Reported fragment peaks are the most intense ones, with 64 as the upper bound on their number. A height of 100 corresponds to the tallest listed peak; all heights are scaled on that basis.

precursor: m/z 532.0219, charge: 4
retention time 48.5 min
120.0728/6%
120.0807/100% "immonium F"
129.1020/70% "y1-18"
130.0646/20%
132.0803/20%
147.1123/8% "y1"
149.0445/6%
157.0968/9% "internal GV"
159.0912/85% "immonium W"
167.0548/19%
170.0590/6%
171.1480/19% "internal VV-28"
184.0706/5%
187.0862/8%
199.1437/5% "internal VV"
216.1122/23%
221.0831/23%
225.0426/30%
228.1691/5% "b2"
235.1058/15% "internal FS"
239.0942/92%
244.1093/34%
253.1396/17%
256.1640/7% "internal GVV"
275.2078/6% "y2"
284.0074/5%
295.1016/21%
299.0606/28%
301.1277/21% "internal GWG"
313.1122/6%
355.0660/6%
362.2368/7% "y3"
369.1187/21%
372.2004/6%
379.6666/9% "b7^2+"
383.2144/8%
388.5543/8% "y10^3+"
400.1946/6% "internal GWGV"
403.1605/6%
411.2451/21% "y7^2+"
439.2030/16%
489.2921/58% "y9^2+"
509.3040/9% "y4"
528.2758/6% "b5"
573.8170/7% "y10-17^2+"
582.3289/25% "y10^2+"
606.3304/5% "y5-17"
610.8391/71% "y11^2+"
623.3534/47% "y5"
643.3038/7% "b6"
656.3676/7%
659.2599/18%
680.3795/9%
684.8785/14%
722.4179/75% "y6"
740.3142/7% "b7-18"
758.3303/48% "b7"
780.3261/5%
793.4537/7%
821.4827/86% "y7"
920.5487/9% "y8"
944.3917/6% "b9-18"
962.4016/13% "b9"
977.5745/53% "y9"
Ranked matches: {"VKNEGDDFGWGVVVNFSKK": "near certain"}
PTMs: none; Elemental formula: C97H145N25O29; Monoisotopic mass: 2124.0640 Da; Mass error: -2.6 ppm; Backbone bonds with an ion: 15 of 18; Protein: Exosome RNA helicase MTR4 (MTREX, P42285); Residues: 662-680; Observed mass: 2124.058 Da; Residues whose order the peaks leave open: V1-K2, N3-G5

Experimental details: organism=Homo sapiens. Proteins were digested with trypsin. Spectra were acquired by HCD fragmentation.